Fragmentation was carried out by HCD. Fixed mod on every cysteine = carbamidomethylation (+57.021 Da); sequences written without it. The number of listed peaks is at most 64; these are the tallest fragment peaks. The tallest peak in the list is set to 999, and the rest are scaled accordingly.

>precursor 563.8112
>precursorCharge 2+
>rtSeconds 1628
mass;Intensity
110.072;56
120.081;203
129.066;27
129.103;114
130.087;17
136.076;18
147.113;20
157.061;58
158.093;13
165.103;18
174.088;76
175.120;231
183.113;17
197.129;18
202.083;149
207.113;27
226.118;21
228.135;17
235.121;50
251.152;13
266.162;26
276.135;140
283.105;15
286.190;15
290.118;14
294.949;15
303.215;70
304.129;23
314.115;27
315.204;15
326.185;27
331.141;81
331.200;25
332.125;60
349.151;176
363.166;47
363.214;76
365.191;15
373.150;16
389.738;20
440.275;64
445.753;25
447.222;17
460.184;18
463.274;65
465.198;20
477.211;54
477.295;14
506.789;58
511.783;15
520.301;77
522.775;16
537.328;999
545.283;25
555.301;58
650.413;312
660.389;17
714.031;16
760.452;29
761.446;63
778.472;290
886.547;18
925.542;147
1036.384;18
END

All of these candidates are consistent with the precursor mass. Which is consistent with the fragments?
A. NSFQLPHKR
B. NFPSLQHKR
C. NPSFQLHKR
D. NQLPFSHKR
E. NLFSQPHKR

A
Matches (b and y ions) = 13 for A, 4 for B, 4 for C, 4 for D and 6 for E.

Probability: 99%
Fragment ions:
mz,ion
175.120,y1 +R
303.215,y2 +K
440.275,y3 +H
537.328,y4 +P
650.413,y5 +L
778.472,y6 +Q
389.738,y6 2+
925.542,y7 +F
463.274,y7 2+
506.789,y8 2+ +S
202.083,b2 +NS
349.151,b3 +F
477.211,b4 +Q
158.093,y1-NH3
286.190,y2-NH3
520.301,y4-NH3
761.446,y6-NH3
331.141,b3-H2O
332.125,b3-NH3
460.184,b4-NH3
174.088,a2
555.301,precursor-NH3 2+
235.121,internal-PH
266.162,internal-HK
276.135,internal-FQ
363.166,internal-SFQ
363.214,internal-PHK
110.072,imm(H)
120.081,imm(F)